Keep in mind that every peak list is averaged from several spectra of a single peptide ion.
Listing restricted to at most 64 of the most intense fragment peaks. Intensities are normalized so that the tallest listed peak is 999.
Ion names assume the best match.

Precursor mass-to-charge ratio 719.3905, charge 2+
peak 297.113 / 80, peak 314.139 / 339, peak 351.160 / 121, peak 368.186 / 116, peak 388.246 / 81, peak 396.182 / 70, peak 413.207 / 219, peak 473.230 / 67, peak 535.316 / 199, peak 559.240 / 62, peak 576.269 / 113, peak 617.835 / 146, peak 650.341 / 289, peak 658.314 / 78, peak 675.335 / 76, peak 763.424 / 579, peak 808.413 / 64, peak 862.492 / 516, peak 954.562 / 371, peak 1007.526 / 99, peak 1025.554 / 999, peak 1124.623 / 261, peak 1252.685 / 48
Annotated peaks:
y9	1025.55
y7	763.42
y8	862.49
b3	314.14
y6	650.34
y10	1124.62
b4	413.21
y5	535.32
y11-H2O++	617.84
b5	576.27
y9-H2O	1007.53
y4	388.25
b3-NH3	297.11
b6-NH3	658.31
b6	675.34
b4-NH3	396.18
b5-NH3	559.24
y11	1252.69
Shortlist:
  ANQVYVIDFGLAK (confidence 0.99)
Chemical formula: C67H104N16O19
Calculated mass: 1436.7664 Da
Intensity explained: 85%
Bonds covered: 8 of 12
Residues the ladder does not order: A1-N2, G10-K13

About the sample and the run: The sample under study is from Zea mays. MS/MS fragmentation: CID.